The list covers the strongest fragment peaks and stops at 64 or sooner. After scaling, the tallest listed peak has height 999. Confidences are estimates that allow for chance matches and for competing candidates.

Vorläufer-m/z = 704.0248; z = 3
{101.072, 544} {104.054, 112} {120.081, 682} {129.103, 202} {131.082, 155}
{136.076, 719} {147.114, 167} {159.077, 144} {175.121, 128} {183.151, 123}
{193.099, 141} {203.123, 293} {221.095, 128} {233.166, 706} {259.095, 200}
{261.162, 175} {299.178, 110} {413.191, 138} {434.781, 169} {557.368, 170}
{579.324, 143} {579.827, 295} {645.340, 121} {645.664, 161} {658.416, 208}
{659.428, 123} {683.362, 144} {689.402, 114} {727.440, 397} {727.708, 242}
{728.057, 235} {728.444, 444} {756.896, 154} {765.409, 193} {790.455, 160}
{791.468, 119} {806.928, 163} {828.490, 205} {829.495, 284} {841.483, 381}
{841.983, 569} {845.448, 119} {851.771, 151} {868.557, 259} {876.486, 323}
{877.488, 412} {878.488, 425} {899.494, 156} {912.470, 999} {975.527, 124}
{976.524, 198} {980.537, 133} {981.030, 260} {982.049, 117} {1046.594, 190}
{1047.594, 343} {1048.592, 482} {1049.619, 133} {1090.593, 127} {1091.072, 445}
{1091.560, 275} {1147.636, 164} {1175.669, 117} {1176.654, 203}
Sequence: SAQPDVFAVWDTEPHRVR
Assignment confidence: 90%
Molecular formula: C94H140N28O28
Precursor error: +6.3 ppm
Explained intensity: 20%
Backbone bonds with an ion: 5 of 17
Protein's organism: Acididesulfobacillus acetoxydans
Measured neutral mass: 2109.053 Da
Order not fixed by the main ion series: S1-A2, P4-V6, A8-V17
Assigned peaks:
{101.072, 544}(Imm-Q) {104.054, 112}(unassigned) {120.081, 682}(Imm-F) {129.103, 202}(unassigned) {131.082, 155}(a2)
{136.076, 719}(unassigned) {147.114, 167}(unassigned) {159.077, 144}(b2) {175.121, 128}(y1) {183.151, 123}(unassigned)
{193.099, 141}(unassigned) {203.123, 293}(unassigned) {221.095, 128}(unassigned) {233.166, 706}(unassigned) {259.095, 200}(unassigned)
{261.162, 175}(unassigned) {299.178, 110}(unassigned) {413.191, 138}(unassigned) {434.781, 169}(unassigned) {557.368, 170}(unassigned)
{579.324, 143}(unassigned) {579.827, 295}(unassigned) {645.340, 121}(unassigned) {645.664, 161}(unassigned) {658.416, 208}(unassigned)
{659.428, 123}(unassigned) {683.362, 144}(y11^2+) {689.402, 114}(unassigned) {727.440, 397}(unassigned) {727.708, 242}(unassigned)
{728.057, 235}(unassigned) {728.444, 444}(unassigned) {756.896, 154}(y12^2+) {765.409, 193}(unassigned) {790.455, 160}(unassigned)
{791.468, 119}(unassigned) {806.928, 163}(unassigned) {828.490, 205}(unassigned) {829.495, 284}(unassigned) {841.483, 381}(unassigned)
{841.983, 569}(unassigned) {845.448, 119}(unassigned) {851.771, 151}(unassigned) {868.557, 259}(unassigned) {876.486, 323}(y7-H2O)
{877.488, 412}(unassigned) {878.488, 425}(unassigned) {899.494, 156}(unassigned) {912.470, 999}(y15^2+) {975.527, 124}(unassigned)
{976.524, 198}(unassigned) {980.537, 133}(unassigned) {981.030, 260}(unassigned) {982.049, 117}(unassigned) {1046.594, 190}(unassigned)
{1047.594, 343}(unassigned) {1048.592, 482}(unassigned) {1049.619, 133}(unassigned) {1090.593, 127}(unassigned) {1091.072, 445}(unassigned)
{1091.560, 275}(unassigned) {1147.636, 164}(unassigned) {1175.669, 117}(unassigned) {1176.654, 203}(unassigned)

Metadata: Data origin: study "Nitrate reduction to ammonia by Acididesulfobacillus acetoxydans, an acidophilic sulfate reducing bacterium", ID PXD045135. The sample was sourced from Acididesulfobacillus acetoxydans. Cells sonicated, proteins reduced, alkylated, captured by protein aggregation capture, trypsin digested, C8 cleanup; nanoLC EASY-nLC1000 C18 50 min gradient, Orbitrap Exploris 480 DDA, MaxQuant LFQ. The sample: strain: DSM 29876; material: cells; medium: anoxic basal medium with glycerol and yeast extract; time: mid-exponential phase; treatment: nitrate as electron acceptor (20 mM nitrate). Proteins were cut into peptides with trypsin. Which instrument and fragmentation? Orbitrap Exploris 480 and HCD.